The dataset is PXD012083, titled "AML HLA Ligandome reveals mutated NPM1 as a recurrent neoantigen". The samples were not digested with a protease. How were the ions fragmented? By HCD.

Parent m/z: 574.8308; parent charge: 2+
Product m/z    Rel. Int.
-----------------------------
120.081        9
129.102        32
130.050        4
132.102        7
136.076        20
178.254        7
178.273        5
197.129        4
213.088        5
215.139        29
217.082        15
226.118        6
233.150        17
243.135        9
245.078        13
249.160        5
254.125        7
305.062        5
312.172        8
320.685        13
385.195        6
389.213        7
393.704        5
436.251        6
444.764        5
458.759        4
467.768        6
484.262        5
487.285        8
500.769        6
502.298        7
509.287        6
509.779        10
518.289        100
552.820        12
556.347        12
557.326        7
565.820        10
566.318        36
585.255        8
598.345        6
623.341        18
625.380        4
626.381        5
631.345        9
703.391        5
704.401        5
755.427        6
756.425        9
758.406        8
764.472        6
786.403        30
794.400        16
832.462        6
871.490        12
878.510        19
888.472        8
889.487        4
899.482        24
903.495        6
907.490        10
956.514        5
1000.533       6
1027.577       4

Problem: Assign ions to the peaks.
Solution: 132.102 -> y1 +L, 233.150 -> y2 +T, 764.472 -> y6, 878.510 -> y7 +N, 385.195 -> b3 +NRN, 484.262 -> b4 +V, 320.685 -> b5++ +R, 458.759 -> b7++ +YL, 215.139 -> y2-H2O, 254.125 -> b2-NH3, 623.341 -> b5-NH3, 312.172 -> b5-NH3++, 786.403 -> b6-NH3, 393.704 -> b6-NH3++, 899.482 -> b7-NH3, 1000.533 -> b8-NH3, 500.769 -> b8-NH3++, 565.820 -> parent-H2O++, 566.318 -> parent-NH3++, 136.076 -> immonium Y

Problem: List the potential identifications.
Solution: {"NRNVRYLTL": 0.99}

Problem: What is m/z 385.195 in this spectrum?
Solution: m/z 385.195 is identified as b3, representing the first 3 residues (NRN), charge 1+.